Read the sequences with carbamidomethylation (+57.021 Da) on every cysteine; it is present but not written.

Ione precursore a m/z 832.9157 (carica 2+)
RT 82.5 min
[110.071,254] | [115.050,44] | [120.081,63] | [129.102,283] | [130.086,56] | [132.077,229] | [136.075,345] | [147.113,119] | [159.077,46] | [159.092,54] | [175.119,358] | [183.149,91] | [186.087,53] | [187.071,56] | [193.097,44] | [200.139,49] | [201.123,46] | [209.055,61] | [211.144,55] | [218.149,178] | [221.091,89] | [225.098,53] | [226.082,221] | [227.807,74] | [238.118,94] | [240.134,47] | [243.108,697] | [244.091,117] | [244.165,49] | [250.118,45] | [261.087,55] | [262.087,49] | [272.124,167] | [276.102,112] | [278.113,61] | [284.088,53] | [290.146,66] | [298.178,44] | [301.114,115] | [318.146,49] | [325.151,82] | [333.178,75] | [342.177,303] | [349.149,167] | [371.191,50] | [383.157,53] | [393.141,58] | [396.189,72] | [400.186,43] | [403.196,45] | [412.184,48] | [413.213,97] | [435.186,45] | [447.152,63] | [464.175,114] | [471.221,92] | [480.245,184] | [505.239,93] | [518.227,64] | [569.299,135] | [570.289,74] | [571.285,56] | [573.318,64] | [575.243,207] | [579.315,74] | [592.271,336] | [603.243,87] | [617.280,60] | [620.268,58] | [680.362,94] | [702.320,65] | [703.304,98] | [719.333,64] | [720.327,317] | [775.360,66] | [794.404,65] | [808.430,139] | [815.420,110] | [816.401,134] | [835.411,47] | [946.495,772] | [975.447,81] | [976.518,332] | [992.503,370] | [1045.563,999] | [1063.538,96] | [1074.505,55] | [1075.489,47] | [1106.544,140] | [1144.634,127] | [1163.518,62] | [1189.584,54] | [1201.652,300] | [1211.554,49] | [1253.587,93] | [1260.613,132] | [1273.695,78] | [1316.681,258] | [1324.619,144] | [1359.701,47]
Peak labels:
ion	m/z
imm(Y)	136.075
y1	175.119
a2	193.097
b2	221.091
DGV internal	272.124
y2	290.146
GQD internal	301.114
b3	349.149
DGVV internal	371.191
QDGV internal	400.186
b4-NH3	447.152
b4	464.175
y4	505.239
y5-NH3	575.243
y5	592.271
b6-NH3	603.243
b6	620.268
y6-NH3	703.304
b7	719.333
y6	720.327
y8	946.495
y9	1045.563
y10	1144.634
y11	1201.652
y12	1316.681
Peptide: YGQDGVVILQSSQDR
Certainty: very high, 99%
Modifications: none; Monoisotopic mass: 1663.8166 Da; Error: +0.2 ppm; Intensity explained: 41%

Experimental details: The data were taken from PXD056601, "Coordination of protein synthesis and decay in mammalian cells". The biological source of the sample is Mus musculus. For digestion, trypsin was used. Measured on Orbitrap Exploris 480 (HCD).